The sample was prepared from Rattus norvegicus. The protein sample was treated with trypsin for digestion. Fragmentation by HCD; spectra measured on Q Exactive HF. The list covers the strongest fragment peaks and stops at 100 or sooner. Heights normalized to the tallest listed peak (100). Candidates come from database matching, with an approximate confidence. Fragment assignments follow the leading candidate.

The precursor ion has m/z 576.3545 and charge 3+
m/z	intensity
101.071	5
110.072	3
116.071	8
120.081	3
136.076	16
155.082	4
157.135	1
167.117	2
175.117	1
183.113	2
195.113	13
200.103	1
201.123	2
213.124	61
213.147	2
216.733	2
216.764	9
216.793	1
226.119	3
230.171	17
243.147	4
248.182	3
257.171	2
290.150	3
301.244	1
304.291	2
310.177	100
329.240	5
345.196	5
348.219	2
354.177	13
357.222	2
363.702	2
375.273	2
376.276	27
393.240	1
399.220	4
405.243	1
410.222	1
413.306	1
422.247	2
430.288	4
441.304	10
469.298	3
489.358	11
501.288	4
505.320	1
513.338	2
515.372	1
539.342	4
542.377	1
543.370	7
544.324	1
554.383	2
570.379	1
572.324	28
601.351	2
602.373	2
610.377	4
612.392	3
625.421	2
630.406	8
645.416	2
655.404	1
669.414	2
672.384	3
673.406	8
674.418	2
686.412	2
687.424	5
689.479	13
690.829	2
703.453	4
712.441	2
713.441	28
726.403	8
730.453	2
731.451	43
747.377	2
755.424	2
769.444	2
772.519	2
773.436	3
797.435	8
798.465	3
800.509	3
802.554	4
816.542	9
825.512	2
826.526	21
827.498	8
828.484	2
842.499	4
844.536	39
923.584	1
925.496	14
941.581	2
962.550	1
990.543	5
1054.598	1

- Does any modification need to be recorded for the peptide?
  Yes; a TMT 6/10/11-plex tag on the N-terminus, deamidation on N1 and a TMT 6/10/11-plex tag on K13.

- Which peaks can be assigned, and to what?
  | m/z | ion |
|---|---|
| 376.28 | y1 +K[TMT6plex] |
| 489.36 | y2 +I |
| 689.48 | y4 +LS |
| 802.55 | y5 +I |
| 345.20 | b1 +[TMT6plex]-N[Deamidated] |
| 501.29 | b3 +GV |
| 572.32 | b4 +A |
| 726.40 | b6 +PG |
| 797.44 | b7 +A |
| 925.50 | b8 +Q |
| 769.44 | a7 |
| 101.07 | immonium Q |
| 230.17 | whole tag |

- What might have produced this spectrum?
  [TMT6plex]-N[Deamidated]GVAPGAQILSIK[TMT6plex] - confident

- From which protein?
  Tripeptidyl-peptidase 2 (Tpp2, Q64560), residues 283 to 295.